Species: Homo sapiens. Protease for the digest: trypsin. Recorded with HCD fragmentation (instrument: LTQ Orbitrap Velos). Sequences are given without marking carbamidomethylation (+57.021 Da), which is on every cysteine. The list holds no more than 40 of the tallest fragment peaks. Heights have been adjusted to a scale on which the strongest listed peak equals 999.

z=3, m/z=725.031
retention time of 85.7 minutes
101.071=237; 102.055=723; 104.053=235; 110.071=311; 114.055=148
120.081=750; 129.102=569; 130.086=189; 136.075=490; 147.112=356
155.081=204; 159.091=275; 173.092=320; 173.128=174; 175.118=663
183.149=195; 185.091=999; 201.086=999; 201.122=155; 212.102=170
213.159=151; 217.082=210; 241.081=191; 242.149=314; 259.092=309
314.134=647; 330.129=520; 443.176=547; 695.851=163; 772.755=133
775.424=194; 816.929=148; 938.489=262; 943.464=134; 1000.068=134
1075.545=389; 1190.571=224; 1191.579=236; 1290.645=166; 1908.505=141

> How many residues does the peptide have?
It has 18 residues.

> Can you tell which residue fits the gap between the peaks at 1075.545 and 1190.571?
Peak-to-peak difference 115.026; matches aspartate (D), residue mass 115.027.

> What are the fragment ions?
y1 +R = 175.118, y6 = 775.424, y7 +Y = 938.489, y8 +H = 1075.545, y9 +D = 1190.571, y11(2+) +TV = 695.851, b1 +(+42.01)-A = 114.055, b2 +A = 185.091, b3 +E = 314.134, b4 +E = 443.176, internal AEE = 330.129, Imm-Q = 101.071, Imm-E = 102.055, Imm-H = 110.071, Imm-Y = 136.075, y9 M+1 = 1191.579

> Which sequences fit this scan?
1. (+42.01)-AAEEVLQTVDHYKTEIER	0.99